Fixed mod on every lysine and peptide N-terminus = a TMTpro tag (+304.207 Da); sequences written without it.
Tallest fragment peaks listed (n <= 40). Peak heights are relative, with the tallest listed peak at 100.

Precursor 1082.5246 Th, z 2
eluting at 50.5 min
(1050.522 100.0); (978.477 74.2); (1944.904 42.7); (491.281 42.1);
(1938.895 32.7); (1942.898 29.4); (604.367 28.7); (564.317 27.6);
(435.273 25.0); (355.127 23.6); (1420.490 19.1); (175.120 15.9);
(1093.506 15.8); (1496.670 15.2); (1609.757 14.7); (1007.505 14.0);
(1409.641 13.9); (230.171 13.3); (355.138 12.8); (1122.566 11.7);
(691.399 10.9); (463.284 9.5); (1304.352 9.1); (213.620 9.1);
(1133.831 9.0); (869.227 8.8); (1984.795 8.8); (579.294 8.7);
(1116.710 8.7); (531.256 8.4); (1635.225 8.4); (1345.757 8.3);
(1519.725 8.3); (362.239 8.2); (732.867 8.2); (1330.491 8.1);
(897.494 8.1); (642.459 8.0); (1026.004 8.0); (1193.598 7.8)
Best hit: GEISSTQDAM(ox)MEEIFR
Match confidence: about even, 60%
Other possibilities: GEISSTQDAMM(ox)EEIFR (less likely, 35%)
Positional isomers that this scan does not fully resolve.
From protein: Bleomycin hydrolase (Blmh, Q8R016) | Protein positions: 203-218 | Species: Mus musculus
Assignments, assuming the first:
mz,ion
175.12,y1
362.24,b1
435.27,y3
463.28,a2
491.28,b2
564.32,y4
604.37,b3
691.40,b4
978.48,y8-CH4SO
1050.52,parent-CH4SO++
1093.51,y9-CH4SO
1122.57,b8
1193.60,b9
1409.64,y12-CH4SO
1496.67,y13-CH4SO
1609.76,y14-CH4SO

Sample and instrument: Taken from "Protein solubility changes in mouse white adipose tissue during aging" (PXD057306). The sample under study is from Mus musculus. Protease used: trypsin. Instrument: Q Exactive HF (fragmentation by HCD).